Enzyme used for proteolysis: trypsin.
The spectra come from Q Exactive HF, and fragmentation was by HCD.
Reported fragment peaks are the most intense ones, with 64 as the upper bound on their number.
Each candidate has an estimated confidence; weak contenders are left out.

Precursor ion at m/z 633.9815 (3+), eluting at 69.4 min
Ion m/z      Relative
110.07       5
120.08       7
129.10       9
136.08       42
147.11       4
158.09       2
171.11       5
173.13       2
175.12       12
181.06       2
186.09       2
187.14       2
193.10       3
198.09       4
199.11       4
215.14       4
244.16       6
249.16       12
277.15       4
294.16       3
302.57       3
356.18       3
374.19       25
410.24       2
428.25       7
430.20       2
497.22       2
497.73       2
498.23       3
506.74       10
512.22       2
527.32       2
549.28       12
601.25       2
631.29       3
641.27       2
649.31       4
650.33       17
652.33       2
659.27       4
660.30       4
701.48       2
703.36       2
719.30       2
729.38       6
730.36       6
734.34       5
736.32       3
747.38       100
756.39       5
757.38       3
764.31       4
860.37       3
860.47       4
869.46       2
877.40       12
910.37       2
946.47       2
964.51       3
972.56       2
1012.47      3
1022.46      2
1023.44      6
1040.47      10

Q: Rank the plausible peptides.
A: LYDKEGNGYIPTTC(+57.02)LR, probability 99%

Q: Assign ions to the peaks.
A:
imm Y: 136.08
y(1)-17: 158.09
int. PT-28: 171.11
y(1): 175.12
int. PT: 199.11
a(2): 249.16
b(2): 277.15
y(6)^2+: 374.19
b(8)-18^2+: 430.20
y(4): 549.28
b(5): 649.31
y(5): 650.33
y(6)-18: 729.38
y(6)-17: 730.36
y(6): 747.38
b(8)-17: 860.37
y(7): 860.47
b(8): 877.40
a(9): 1012.47
b(9)-18: 1022.46
b(9)-17: 1023.44
b(9): 1040.47

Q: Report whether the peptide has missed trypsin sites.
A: Yes; the enzyme missed 1, after K4.